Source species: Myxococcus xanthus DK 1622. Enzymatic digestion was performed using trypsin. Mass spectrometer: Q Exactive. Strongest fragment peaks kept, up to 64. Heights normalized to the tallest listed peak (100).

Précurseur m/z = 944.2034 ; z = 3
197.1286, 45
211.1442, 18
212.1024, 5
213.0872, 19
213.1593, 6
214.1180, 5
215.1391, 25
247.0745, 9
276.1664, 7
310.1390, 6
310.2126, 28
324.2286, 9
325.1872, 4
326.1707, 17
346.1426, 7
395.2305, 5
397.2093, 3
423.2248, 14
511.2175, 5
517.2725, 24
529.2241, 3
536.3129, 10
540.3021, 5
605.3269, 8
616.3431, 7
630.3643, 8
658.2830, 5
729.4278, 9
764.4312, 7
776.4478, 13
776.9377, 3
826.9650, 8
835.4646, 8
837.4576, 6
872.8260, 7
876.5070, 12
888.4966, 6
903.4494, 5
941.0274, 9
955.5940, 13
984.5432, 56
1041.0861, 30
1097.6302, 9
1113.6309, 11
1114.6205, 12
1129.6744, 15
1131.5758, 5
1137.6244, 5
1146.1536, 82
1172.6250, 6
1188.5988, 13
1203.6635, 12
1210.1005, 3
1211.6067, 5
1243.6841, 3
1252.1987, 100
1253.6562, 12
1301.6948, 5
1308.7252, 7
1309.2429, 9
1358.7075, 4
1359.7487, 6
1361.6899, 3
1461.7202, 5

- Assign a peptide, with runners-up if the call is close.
  ITLPDPLISEVTPVREDLLLVPTSGR (0.99)

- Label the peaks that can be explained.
  1252.1987 = y(23) 2+, 1146.1536 = y(21) 2+, 984.5432 = y(18) 2+, 197.1286 = b(2)-H2O, 1041.0861 = y(19) 2+, 310.2126 = b(3)-H2O, 215.1391 = b(2), 517.2725 = y(5), 213.0872 = int. PD, 211.1442 = int. LP, 326.1707 = int. LPD, 423.2248 = int. LPDP, 776.4478 = y(14) 2+, 955.5940 = y(9), 876.5070 = y(16) 2+, 1203.6635 = y(22) 2+, 536.3129 = int. PDPLI, 729.4278 = y(7), 941.0274 = y(17) 2+, 324.2286 = int. PLI, 1097.6302 = y(20) 2+, 826.9650 = y(15) 2+, 872.8260 = y(24) 3+, 616.3431 = y(6), 1308.7252 = y(24) 2+, 213.1593 = int. LV, 310.1390 = int. PDP, 540.3021 = b(5), 1243.6841 = y(23)-NH3 2+